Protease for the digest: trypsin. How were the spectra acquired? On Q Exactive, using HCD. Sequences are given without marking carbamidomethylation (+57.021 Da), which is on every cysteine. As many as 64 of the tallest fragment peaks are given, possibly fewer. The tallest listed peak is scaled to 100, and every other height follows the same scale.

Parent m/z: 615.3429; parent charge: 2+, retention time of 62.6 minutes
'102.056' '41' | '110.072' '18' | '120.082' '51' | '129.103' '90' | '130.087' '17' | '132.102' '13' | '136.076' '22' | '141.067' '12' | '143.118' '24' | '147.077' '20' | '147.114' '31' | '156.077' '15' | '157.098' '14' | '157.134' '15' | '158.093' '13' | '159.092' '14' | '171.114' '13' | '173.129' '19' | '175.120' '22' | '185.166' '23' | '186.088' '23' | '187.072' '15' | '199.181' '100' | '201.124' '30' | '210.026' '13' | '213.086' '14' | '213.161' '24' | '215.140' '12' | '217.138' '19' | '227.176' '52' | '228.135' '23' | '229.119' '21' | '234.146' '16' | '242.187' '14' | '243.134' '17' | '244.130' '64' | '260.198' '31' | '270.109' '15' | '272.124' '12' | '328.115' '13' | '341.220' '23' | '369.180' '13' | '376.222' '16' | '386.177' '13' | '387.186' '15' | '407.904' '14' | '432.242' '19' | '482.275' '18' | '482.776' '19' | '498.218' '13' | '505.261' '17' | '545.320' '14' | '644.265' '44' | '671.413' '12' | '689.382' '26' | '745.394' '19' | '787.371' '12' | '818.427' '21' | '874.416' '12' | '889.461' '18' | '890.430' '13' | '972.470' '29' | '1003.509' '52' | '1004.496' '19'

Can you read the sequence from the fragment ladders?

The precursor ion (m/z 615.3429, charge 2+) has a neutral mass of 1228.671 Da.

Stepping through the y ions from the C-terminus, beginning from water plus a proton (19.018):
y1 147.114: +128.096 = K
y2 234.146: +87.032 = S
y4 376.222: +142.076 = a mass that would fit A + A
y5 505.261: +129.039 = E
y7 689.382: +184.121 = a gap, perhaps A + L/I
y8 818.427: +129.045 = E
y9 889.461: +71.034 = A
y10 1003.509: +114.048 = N
Last y ion to MH+: 226.17 = a mass that would fit L/I + L/I

b ladder, starting at 1.007 for a proton, read from the N-terminus:
b2 227.176: +226.169 = a mass that would fit L/I + L/I
b3 341.220: +114.044 = N

Putting the steps together: [226.169 Da]NAE[184.121 Da]E[142.076 Da]SK. This is not a full sequence.

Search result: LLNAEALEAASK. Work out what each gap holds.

226.169 = LL (calculated 226.168)
184.121 = AL (calculated 184.121)
142.076 = AA (calculated 142.074)
Its calculated mass is 1228.666 Da, and the precursor gives 1228.671.

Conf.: 99%
Annotation: 147.114: y1 | 234.146: y2 | 376.222: y4 | 505.261: y5 | 689.382: y7 | 818.427: y8 | 889.461: y9 | 1003.509: y10 | 227.176: b2 | 341.220: b3 | 129.103: y1-H2O | 130.087: y1-NH3 | 199.181: a2 | 272.124: internal-AEA | 102.056: immonium E